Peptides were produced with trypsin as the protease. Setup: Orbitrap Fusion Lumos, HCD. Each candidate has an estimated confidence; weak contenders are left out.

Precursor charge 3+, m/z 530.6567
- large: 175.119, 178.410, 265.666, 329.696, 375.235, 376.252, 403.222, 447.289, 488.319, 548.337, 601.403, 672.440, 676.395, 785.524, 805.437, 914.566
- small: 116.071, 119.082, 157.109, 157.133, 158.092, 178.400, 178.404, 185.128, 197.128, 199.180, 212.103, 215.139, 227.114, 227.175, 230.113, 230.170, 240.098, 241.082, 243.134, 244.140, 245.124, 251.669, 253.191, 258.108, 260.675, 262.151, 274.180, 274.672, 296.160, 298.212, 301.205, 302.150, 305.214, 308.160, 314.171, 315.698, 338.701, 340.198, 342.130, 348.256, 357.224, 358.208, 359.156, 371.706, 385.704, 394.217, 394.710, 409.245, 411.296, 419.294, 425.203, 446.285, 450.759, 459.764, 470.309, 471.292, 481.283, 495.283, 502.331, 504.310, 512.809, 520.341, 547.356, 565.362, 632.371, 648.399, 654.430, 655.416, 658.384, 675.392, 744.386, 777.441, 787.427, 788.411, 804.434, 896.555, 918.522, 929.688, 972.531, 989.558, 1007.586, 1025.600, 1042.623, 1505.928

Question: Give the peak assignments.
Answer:
ion	m/z
y1-H2O+	157.11
internal-LA-CO	157.13
y1-NH3+	158.09
y1+	175.12
internal-LA	185.13
internal-LL-CO	199.18
internal-TQ-H2O	212.10
internal-EL-CO	215.14
internal-LL	227.18
internal-TQ	230.11
internal-QE-H2O	240.10
internal-EL	243.13
y2-H2O+	244.14
y2-NH3+	245.12
internal-QE	258.11
y2+	262.15
internal-ELA-H2O	296.16
internal-LAL	298.21
y5++	301.21
whole tag	305.21
internal-ELA	314.17
a1+	348.26
y3-H2O+	357.22
y3-NH3+	358.21
internal-TQE	359.16
y3+	375.24
b1+	376.25
internal-LALL	411.30
a2+	419.29
b2+	447.29
y4-H2O+	470.31
y4-NH3+	471.29
y4+	488.32
y9-H2O++	512.81
a3+	520.34
b3+	548.34
y5+	601.40
a4+	648.40
y6-H2O+	654.43
y6-NH3+	655.42
b4-H2O+	658.38
y6+	672.44
b4+	676.40
a5+	777.44
y7+	785.52
b5-H2O+	787.43
b5-NH3+	788.41
b5+	805.44
y8-H2O+	896.56
y8+	914.57
b6+	918.52
b7-NH3+	972.53
b7+	989.56
y9-NH3+	1025.60
y9+	1042.62

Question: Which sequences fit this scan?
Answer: (tmtpro)-AATQELALLISR, very strong, 99%